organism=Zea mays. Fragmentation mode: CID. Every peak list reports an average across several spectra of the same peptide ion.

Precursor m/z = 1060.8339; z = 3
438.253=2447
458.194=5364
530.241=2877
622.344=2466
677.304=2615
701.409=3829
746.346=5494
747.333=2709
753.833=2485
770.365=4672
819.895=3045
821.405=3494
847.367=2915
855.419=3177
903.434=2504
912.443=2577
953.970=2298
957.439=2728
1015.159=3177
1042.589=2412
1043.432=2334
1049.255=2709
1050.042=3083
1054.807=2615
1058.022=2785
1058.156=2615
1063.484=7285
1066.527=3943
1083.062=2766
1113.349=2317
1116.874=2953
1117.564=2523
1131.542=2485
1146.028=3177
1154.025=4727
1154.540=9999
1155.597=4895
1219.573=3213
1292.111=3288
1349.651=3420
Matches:
1. C[Carbamidomethyl]PEVLFQPSMIGMEAPGIHETTYNSIMK: tentative
Annotated peaks: b6 (746.35), y8 (957.44), precursor-H2O^3+ (1054.81), y21^2+ (1154.03), b21-NH3^2+ (1154.54)